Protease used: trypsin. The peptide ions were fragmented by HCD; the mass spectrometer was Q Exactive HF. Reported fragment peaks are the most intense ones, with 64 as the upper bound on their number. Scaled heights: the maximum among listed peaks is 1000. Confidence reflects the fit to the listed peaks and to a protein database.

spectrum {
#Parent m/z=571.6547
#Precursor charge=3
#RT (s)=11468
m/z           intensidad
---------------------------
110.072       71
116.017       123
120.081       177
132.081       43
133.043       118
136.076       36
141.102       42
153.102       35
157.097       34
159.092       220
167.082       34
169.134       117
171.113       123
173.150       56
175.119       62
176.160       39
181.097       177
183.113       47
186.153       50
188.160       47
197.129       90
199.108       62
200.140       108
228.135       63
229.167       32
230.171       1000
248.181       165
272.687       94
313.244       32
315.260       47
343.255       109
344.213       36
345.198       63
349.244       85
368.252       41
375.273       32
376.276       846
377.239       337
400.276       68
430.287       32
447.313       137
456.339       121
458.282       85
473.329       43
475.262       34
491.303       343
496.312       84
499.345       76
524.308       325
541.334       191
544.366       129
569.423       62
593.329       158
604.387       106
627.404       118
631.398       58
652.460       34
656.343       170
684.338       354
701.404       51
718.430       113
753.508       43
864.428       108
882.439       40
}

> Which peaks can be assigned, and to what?
376.28 y1; 491.30 y2; 604.39 y3; 718.43 y4; 377.24 b1; 524.31 b2; 684.34 b3; 882.44 b5; 701.40 y4-NH3; 864.43 b5-H2O; 349.24 a1; 496.31 a2; 656.34 a3; 120.08 imm(F); 133.04 imm(C(cam)); 230.17 intact tag

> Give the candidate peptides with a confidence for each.
#1 [TMT6plex]-FFC[Carbamidomethyl]PTINLDK[TMT6plex] (prob. 0.99)

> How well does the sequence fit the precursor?
Against the calculated m/z of 571.6530, the error is +2.9 ppm.

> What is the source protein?
Large ribosomal subunit protein uL15 (EMIHUDRAFT_456021, R1DB32), residues 72 to 81.

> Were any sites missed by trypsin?
It has none.

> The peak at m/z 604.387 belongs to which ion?
The signal at m/z 604.387 corresponds to y3, namely the last 3 residues (LDK), charge 1+.